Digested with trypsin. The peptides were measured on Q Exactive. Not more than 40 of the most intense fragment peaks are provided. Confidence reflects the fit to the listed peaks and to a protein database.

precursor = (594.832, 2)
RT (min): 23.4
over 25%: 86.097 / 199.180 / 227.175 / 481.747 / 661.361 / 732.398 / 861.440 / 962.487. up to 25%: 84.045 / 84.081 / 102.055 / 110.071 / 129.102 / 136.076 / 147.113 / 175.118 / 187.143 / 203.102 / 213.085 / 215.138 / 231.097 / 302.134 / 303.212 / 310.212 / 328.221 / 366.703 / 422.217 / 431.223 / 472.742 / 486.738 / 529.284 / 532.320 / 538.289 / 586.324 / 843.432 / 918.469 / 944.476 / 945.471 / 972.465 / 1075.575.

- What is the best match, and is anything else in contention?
  LLTEAETQKR
Est. probability: 99%

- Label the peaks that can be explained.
  - imm E-H2O, 84.045
- imm K-NH3, 84.081
- imm L/I, 86.097
- imm E, 102.055
- y1, 175.118
- internal LT-CO, 187.143
- a2, 199.180
- internal TE-CO, 203.102
- internal TE-H2O, 213.085
- internal LT, 215.138
- b2, 227.175
- internal TE, 231.097
- internal TEA, 302.134
- y2, 303.212
- b3-H2O, 310.212
- b3, 328.221
- y6^2+, 366.703
- y7-H2O^2+, 422.217
- y7^2+, 431.223
- y8-H2O^2+, 472.742
- y8^2+, 481.747
- y9-H2O^2+, 529.284
- y4, 532.320
- y9^2+, 538.289
- prec-NH3^2+, 586.324
- y5, 661.361
- y6, 732.398
- y7-H2O, 843.432
- y7, 861.440
- y8-H2O, 944.476
- y8, 962.487
- y9, 1075.575

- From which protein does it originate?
  Band 7 domain-containing protein (MEDL_3242, A0A8S3PZF0), residues 207 to 216.